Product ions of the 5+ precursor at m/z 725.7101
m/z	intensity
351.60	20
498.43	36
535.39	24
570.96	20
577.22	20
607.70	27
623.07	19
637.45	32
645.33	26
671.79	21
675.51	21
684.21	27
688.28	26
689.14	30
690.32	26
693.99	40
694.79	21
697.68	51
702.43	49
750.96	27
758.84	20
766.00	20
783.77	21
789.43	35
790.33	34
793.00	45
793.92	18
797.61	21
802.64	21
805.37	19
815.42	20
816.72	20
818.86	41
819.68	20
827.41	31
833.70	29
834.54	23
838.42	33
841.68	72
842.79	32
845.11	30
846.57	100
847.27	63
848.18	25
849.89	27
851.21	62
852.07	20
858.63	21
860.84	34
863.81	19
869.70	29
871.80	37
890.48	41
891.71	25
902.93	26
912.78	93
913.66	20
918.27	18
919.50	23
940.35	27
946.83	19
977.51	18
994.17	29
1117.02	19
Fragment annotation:
498.43	y4+
645.33	y5+ +F
702.43	y6+ +G
789.43	y7+ +S
890.48	y8+ +T
766.00	y15++
871.80	y27+++
535.39	b10++
637.45	b19+++
793.00	b24+++
912.78	b28+++
940.35	y18++ or b29-H2O+++
Peptide matches: {"SHQSSYGQHGSGSSQSSGYGQHGSSSGQTSGFGQ(deam)HR": 0.35, "SHQSSYGQHGSGSSQSSGYGQHGSSSGQTSGFGQHR(cit)": 0.05}
Neutral mass: 3623.514 Da

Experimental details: Sample origin: Homo sapiens. Sample details: material: blood plasma, immunodepleted of 14 abundant proteins. For digestion, trypsin was used. Instrument = LTQ Orbitrap Elite; fragmentation = CID. Fragments were measured at unit resolution, so match them within 0.5 m/z.